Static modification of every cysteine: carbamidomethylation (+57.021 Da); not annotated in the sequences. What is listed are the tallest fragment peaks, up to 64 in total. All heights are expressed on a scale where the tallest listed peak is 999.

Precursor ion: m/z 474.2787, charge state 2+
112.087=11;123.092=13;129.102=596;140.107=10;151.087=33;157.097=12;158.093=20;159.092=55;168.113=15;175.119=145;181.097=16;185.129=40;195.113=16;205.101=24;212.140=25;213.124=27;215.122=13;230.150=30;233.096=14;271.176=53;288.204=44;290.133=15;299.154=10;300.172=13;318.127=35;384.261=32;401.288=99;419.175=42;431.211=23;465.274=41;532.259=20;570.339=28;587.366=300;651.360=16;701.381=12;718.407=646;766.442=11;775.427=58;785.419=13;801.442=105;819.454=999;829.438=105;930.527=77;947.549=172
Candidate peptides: {"KTMWLLR": "99%"}
Modifications: none; Molecular formula: C44H74N12O9S; Precursor error: +0.6 ppm; Share of listed intensity explained: 74%; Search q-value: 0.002; Protein match: Avidin (AVD, P02701); Residues: 118-124; Species: Gallus gallus; Precursor neutral mass: 946.543 Da
Fragment annotation:
819.45 y6
718.41 y5
587.37 y4
947.55 precursor
175.12 y1
801.44 y6-H2O
401.29 y3
159.09 imm(W)
271.18 y2-NH3
288.20 y2
419.18 int. TMW
465.27 precursor-H2O^2
318.13 int. MW
384.26 y3-NH3
230.15 b2
570.34 y4-NH3
213.12 b2-NH3
212.14 b2-H2O
205.10 int. TM-CO
431.21 int. MWL
158.09 y1-NH3
532.26 int. TMWL
290.13 int. MW-CO
233.10 int. TM
300.17 int. WL
701.38 y5-NH3
112.09 imm(R-NH3)

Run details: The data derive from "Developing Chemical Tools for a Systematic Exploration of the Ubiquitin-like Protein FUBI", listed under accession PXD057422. Sample species: Homo sapiens. Recorded for this sample: strain: HEK293T; material: cell lysate pulldown; extract: neutravidin affinity pulldown. Peptides were generated by digestion with trypsin. Measurements were performed with Orbitrap Exploris 480 as the instrument. Charge deconvolution was applied to those fragments whose charge was readable.